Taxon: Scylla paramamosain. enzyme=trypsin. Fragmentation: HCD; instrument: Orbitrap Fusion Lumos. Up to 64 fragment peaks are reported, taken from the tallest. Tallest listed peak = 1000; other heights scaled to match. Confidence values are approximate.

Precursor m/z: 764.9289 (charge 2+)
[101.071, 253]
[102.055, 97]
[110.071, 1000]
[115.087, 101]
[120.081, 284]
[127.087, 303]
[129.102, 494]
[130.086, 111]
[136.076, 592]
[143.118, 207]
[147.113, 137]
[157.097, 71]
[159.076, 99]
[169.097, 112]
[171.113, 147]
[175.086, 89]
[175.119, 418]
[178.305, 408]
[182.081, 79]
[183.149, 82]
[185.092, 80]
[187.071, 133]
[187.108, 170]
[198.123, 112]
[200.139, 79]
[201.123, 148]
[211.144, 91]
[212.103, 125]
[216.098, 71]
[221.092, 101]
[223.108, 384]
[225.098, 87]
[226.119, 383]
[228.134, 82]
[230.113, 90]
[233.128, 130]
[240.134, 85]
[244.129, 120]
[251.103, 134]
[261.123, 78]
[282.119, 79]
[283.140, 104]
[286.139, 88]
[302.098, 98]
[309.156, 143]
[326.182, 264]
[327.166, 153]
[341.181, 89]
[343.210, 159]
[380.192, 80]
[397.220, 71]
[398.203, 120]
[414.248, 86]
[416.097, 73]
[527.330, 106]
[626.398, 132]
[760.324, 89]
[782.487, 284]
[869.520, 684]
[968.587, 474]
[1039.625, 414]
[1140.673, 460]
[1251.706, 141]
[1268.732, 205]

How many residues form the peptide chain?
Peptide length = 15 residues.

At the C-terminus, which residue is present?
Arginine, R.

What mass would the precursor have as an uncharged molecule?
1527.843 Da, calculated as (m/z − 1.00728) × 2.

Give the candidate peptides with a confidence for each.
YPQTAVSGVVLAPAR
Assignment confidence: 99%

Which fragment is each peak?
101.07 [immonium Q], 136.08 [immonium Y], 175.12 [y1], 226.12 [VSG-H2O internal], 233.13 [a2], 240.13 [APA internal], 244.13 [VSG internal], 261.12 [b2], 309.16 [PQT-H2O internal], 326.18 [y3-NH3], 327.17 [PQT internal], 343.21 [y3], 397.22 [y4-NH3], 398.20 [PQTA internal], 414.25 [y4], 527.33 [y5], 626.40 [y6], 782.49 [y8], 869.52 [y9], 968.59 [y10], 1039.63 [y11], 1140.67 [y12], 1251.71 [y13-NH3], 1268.73 [y13]

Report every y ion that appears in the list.
y1, y3, y4, y5, y6, y8, y9, y10, y11, y12 and y13.

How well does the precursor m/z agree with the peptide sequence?
m/z calculated: 764.9277. Resulting error: +1.5 ppm.

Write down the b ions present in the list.
b2.